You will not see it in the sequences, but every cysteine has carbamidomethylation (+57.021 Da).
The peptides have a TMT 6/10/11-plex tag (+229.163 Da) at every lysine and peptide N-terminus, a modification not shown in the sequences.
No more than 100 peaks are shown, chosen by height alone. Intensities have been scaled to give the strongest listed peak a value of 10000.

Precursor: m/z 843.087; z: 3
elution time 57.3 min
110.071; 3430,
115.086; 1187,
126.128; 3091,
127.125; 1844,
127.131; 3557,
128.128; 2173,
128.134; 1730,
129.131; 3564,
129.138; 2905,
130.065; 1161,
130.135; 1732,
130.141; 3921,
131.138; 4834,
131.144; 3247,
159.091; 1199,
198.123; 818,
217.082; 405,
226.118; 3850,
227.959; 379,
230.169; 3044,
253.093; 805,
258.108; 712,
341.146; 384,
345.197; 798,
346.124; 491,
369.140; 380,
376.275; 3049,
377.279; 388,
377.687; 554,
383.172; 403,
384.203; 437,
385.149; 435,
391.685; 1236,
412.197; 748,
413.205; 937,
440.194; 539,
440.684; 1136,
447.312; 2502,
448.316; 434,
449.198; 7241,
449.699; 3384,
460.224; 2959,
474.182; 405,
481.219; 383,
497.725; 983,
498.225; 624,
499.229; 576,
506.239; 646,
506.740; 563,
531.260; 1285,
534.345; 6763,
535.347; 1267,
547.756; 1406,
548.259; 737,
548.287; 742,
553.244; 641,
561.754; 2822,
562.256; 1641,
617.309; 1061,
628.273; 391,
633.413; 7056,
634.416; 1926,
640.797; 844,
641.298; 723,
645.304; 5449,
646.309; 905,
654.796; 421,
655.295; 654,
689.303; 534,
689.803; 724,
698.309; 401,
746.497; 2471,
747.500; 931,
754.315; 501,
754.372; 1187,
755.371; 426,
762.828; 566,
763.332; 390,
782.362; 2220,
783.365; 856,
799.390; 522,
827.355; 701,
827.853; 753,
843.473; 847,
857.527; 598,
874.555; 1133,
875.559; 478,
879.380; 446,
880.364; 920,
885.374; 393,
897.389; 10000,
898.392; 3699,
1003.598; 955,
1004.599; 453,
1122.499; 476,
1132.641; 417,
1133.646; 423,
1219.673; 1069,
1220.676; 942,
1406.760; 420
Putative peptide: DDANHDPQWSEEQIVSAK (0.99)
Matched intensity: 91%; Cleavages seen: 17 of 17; From protein: Bifunctional phosphoribosylaminoimidazole carboxylase/phosphoribosylaminoimidazole succinocarboxamide synthetase (Paics, Q9I7S8); Location: 137-154
Fragment assignments: 110.07 = imm H, 126.13 = reporter ion, 127.13 = reporter ion, 127.13 = reporter ion, 128.13 = reporter ion, 128.13 = reporter ion, 129.13 = reporter ion, 129.14 = reporter ion, 130.14 = reporter ion, 130.14 = reporter ion, 131.14 = reporter ion, 131.14 = reporter ion, 159.09 = imm W, 198.12 = PQ-CO internal, 217.08 = SE internal, 226.12 = PQ internal, 230.17 = intact tag, 253.09 = HD internal, 258.11 = EQ internal, 341.15 = DPQ internal, 345.20 = b1, 346.12 = SEE internal, 376.28 = y1, 377.28 = y1 M+1, 383.17 = b5-NH3²⁺, 391.69 = b5²⁺, 412.20 = PQW internal, 440.19 = b6-H2O²⁺, 440.68 = b6-NH3²⁺, 447.31 = y2, 448.32 = y2 M+1, 449.20 = b6²⁺, 449.70 = b6²⁺ M+1, 460.22 = b2, 474.18 = SEEQ internal, 497.73 = b7²⁺, 498.23 = b7²⁺ M+1, 499.23 = PQWS internal, 531.26 = b3, 534.35 = y3, 535.35 = y3 M+1, 553.24 = b8-NH3²⁺, 561.75 = b8²⁺, 562.26 = b8²⁺ M+1, 617.31 = a4, 628.27 = b4-NH3, 633.41 = y4, 634.42 = y4 M+1, 645.30 = b4, 646.31 = b4 M+1, 654.80 = b9²⁺, 655.30 = b9²⁺ M+1, 689.30 = b10-H2O²⁺, 689.80 = b10-H2O²⁺ M+1, 698.31 = b10²⁺, 746.50 = y5, 747.50 = y5 M+1, 754.32 = b11-NH3²⁺, 754.37 = a5, 755.37 = a5 M+1, 762.83 = b11²⁺, 763.33 = b11²⁺ M+1, 782.36 = b5, 783.37 = b5 M+1, 827.36 = b12²⁺, 827.85 = b12²⁺ M+1, 857.53 = y6-NH3, 874.56 = y6, 875.56 = y6 M+1, 879.38 = b6-H2O, 880.36 = b6-NH3, 897.39 = b6, 898.39 = b6 M+1, 1003.60 = y7, 1004.60 = y7 M+1, 1122.50 = b8, 1132.64 = y8, 1133.65 = y8 M+1, 1219.67 = y9, 1220.68 = y9 M+1

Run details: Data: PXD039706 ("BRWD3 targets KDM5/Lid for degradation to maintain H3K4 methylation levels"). Taxonomy: Drosophila melanogaster. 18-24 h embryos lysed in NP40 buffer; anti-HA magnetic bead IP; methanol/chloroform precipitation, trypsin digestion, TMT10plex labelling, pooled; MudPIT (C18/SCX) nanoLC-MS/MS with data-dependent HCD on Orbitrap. Experimental condition: material: embryos; time: 18-24 h after egg laying; extract: anti-HA immunoprecipitation; mixed conditions: BRWD3-HA IP and Oregon-R control IP, 3 replicates each. The proteins had been digested by trypsin. Instrument: Orbitrap Fusion (fragmentation by HCD).